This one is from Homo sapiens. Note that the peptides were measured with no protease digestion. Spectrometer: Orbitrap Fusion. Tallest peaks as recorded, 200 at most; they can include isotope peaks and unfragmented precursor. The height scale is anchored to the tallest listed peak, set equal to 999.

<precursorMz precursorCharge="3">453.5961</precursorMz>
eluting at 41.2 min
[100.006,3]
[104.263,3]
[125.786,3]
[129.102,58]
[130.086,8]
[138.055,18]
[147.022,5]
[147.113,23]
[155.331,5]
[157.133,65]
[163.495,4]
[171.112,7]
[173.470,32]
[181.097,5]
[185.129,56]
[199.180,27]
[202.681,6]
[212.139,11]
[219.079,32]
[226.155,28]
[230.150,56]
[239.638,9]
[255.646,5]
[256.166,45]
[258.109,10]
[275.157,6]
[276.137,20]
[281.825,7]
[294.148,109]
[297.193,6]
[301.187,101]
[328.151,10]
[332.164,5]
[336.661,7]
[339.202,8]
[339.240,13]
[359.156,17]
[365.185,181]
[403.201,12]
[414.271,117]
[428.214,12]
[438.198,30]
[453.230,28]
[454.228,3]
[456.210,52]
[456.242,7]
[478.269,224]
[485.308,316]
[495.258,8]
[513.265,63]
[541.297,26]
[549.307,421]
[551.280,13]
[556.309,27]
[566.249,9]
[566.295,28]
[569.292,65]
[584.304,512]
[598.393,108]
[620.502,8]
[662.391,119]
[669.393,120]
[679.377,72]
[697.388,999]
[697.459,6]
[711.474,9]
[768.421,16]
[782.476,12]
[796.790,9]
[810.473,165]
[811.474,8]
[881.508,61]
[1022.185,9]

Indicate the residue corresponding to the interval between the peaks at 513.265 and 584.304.
The observed gap, 71.039, agrees with the residue mass of alanine (A), 71.037.

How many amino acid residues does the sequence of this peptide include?
The peptide is 13 residues long.

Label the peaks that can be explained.
y1 (147.113) | y2 (294.148) | y3 (365.185) | y4 (478.269) | y4(2+) (239.638) | y5 (549.307) | y5(2+) (275.157) | y6 (662.391) | b2 (226.155) | b4 (456.242) | b5 (513.265) | b6 (584.304) | b7 (697.388) | b8 (810.473) | b9 (881.508) | y1-H2O (129.102) | y1-NH3 (130.086) | y2-CH4SO (230.150) | y2-H2O (276.137) | y3-CH4SO (301.187) | y4-CH4SO (414.271) | y5-CH4SO (485.308) | y6-CH4SO (598.393) | y7-CH4SO (711.474) | b5-H2O (495.258) | b6-H2O (566.295) | b7-H2O (679.377) | a6 (556.309) | a7 (669.393) | a8 (782.476) | internal AL-CO (157.133) | internal AL (185.129) | internal AM[Oxidation] (219.079) | internal ALA (256.166) | internal EGA (258.109) | internal PTE (328.151) | internal LAM[Oxidation] (332.164) | internal TEGA (359.156) | internal ALAM[Oxidation] (403.201) | internal PTEGA (456.210) | internal PTEGAL (569.292) | b8 13C (811.474)

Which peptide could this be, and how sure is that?
KPTEGALIALAM[Oxidation]K
How sure: very strong

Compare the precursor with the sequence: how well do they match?
Referenced to the computed m/z of 453.5953, the error is +1.9 ppm.

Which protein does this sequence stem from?
Calcium-transporting ATPase type 2C member 1 (ATP2C1, P98194), residues 424 to 436.

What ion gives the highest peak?
The ion b7 gives the peak at m/z 697.388; it corresponds to the first 7 residues (KPTEGAL), charge 1+.

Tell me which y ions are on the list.
y1, y2, y3, y4, y5 and y6.